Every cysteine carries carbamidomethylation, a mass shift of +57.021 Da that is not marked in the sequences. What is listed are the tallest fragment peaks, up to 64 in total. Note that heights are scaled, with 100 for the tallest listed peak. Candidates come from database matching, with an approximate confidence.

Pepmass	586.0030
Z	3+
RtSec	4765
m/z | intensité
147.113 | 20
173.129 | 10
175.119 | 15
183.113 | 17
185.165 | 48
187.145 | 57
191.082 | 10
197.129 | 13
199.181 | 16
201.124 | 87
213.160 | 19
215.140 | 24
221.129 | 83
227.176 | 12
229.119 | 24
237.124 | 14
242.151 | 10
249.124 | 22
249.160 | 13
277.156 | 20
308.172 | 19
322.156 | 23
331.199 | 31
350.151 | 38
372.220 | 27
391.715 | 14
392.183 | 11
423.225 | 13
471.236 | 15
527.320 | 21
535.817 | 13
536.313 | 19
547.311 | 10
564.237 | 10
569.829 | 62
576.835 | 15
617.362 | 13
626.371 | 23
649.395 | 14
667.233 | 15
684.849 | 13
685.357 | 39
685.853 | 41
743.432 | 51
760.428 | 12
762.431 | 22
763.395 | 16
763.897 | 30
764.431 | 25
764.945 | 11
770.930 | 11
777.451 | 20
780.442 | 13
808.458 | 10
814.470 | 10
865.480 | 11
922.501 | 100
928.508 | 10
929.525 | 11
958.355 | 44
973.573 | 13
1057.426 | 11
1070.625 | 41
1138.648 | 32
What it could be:
1. DLYLIPLSAKDPVPSK | good
Mods: none | Formula: C82H134N18O24 | Source protein: Death-inducer obliterator 1 (Dido1, A0A9J7G446) | Protein's organism: Cricetulus griseus | Precursor neutral mass: 1754.987 Da | Residues the ladder does not order: D1-L2, P6-L7, S8-D11, P12-V13, P14-S15
Marked peaks: 201.12 a2 | 569.83 y11²⁺ | 1138.65 y11 | 331.20 y3 | 229.12 b2 | 626.37 y12²⁺ | 527.32 y5 | 147.11 y1 | 617.36 y12-H2O²⁺ | 392.18 b3 | 928.51 y9
Another precursor seems to contribute: TLVAHYPPVQILFEK/3 at m/z 585.67, with 215.14 b2 | 423.23 y3 | 536.31 y4 | 649.40 y5 | 777.45 y6 | 973.57 y8 | 1070.63 y9

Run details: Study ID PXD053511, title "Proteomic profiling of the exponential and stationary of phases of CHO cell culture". The biological material was derived from Cricetulus griseus. Conditions of this sample: strain: CHO-K1GS (non-antibody producing); material: cell pellet; medium: CD FortiCHO with 4 mM L-glutamine; treatment: cycloheximide before harvest; dose: 100 µg/ml for 5 min; time: 96 h (exponential phase). enzyme=trypsin. Acquisition details: instrument Orbitrap Eclipse, fragmentation HCD.